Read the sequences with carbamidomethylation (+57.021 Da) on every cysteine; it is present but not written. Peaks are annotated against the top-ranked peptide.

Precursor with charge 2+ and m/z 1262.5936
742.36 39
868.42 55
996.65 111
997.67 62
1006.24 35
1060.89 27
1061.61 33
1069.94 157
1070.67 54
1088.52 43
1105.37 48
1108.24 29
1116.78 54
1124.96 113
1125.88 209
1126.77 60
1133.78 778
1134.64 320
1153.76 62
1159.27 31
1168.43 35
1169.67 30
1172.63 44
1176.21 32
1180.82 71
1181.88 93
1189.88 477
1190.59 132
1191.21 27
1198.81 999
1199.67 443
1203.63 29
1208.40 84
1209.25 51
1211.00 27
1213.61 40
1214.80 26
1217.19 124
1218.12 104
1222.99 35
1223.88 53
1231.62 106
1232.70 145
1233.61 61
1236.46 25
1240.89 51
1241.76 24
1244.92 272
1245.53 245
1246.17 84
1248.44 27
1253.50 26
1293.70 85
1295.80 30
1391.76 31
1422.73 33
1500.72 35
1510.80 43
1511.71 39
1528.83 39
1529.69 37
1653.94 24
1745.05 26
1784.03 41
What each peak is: 1133.78 y9 or y18++; 1189.88 b19++; 1125.88 b18++; 996.65 y8; 1231.62 b10; 1293.70 y10; 1510.80 b12-H2O; 1213.61 b10-H2O; 742.36 b6; 1528.83 b12; 1529.69 b12 isotope; 1006.24 y16++; 1500.72 a12; 1422.73 y11; 1391.76 b11; 1203.63 a10; 1214.80 b10-H2O isotope
Leading candidate: EEVRVEICSECHPFYTGRQK (prob. 90%)
Calculated mass: 2523.1635 Da | Source protein: Large ribosomal subunit protein bL31 (rpmE, Q03223) | Location: 29-48 | Measured neutral mass: 2523.173 Da | Residues whose order the peaks leave open: E1-R4, V5-E6, I7-S9, P13-R18

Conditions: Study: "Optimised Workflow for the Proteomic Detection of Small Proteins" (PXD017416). Sample source (organism): Bacillus subtilis subsp. subtilis str. 168. The peptides come from proteins digested with trypsin. Fragmentation was done with CID. Fragment tolerance: 0.5 m/z.